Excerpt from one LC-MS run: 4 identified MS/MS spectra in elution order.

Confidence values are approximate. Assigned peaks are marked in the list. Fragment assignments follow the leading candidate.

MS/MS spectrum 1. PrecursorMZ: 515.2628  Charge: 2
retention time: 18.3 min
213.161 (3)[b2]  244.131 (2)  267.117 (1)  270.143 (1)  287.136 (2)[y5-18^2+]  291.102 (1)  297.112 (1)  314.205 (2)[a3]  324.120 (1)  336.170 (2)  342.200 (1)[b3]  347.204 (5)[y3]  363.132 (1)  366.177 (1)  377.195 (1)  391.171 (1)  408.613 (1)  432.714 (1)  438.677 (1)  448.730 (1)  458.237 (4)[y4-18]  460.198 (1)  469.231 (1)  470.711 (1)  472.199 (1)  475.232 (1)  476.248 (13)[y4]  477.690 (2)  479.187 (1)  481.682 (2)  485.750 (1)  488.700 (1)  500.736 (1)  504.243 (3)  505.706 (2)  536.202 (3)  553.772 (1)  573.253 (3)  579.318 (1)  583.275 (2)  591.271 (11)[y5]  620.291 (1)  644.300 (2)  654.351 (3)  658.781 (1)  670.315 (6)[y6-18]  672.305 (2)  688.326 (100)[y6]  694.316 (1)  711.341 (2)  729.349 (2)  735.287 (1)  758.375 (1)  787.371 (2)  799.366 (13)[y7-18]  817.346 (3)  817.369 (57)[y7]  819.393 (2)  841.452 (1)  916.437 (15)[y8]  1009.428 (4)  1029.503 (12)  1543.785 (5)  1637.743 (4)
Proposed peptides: {"IVEPDETAR": "99%"}

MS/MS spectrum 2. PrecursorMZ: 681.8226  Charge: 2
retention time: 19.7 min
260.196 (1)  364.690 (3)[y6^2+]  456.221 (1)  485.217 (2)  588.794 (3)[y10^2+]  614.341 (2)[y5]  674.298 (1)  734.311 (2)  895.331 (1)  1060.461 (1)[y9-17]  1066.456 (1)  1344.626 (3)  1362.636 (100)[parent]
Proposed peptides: {"GEVSFDNEGRPR": "90%"}

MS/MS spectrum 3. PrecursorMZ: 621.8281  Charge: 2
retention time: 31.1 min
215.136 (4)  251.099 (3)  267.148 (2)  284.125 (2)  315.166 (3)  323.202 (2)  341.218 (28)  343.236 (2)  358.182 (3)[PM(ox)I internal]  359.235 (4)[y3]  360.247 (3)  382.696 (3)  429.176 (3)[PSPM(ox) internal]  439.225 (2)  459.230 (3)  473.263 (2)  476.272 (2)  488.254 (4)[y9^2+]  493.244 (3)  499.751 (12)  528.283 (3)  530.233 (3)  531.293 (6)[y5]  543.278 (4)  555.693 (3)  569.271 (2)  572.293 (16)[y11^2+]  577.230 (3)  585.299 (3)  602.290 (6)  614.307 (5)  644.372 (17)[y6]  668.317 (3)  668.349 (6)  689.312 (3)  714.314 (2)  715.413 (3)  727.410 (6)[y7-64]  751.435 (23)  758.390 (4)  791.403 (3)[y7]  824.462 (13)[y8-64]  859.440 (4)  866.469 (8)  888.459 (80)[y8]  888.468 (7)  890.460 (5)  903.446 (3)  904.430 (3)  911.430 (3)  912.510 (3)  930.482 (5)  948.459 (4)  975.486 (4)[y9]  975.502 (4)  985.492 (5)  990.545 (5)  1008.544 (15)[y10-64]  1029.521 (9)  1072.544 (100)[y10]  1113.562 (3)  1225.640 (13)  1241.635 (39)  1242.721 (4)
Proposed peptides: {"VAPSPM(ox)IGDLAR": "99%"}
Looks chimeric with: LTYDPEALPPK, 2+, precursor 622.33. Ions: y3 341.22 | y7 751.44 | b8 903.45 | y9 1029.52

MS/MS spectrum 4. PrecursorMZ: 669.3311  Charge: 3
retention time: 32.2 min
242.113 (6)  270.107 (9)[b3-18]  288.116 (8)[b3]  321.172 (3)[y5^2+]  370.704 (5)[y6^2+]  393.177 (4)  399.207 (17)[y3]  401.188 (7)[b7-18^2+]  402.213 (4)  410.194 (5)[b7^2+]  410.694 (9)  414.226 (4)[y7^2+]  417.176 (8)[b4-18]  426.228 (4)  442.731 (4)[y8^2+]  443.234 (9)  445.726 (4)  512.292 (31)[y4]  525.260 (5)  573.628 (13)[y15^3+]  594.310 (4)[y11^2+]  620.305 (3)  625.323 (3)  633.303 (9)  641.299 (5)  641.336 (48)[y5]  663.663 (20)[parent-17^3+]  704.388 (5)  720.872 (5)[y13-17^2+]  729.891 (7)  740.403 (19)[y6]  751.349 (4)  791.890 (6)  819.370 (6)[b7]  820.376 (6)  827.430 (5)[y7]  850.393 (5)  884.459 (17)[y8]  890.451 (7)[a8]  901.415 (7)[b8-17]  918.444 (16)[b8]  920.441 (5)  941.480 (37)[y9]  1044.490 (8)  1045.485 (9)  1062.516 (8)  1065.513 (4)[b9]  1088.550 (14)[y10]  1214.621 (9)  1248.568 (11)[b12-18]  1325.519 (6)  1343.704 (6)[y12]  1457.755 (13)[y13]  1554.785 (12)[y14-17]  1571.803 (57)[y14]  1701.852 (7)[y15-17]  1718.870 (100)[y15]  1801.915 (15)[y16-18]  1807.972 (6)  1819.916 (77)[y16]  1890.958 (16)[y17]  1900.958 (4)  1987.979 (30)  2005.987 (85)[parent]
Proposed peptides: {"DATFNNRVFGGSVELHSR": "99%"}

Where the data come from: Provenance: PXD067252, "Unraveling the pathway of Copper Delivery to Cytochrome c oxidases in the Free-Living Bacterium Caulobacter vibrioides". The material is from Caulobacter vibrioides NA1000. Conditions of this sample: strain: NA1000; material: whole cells. Digestion was done with trypsin. The data come from timsTOF Pro.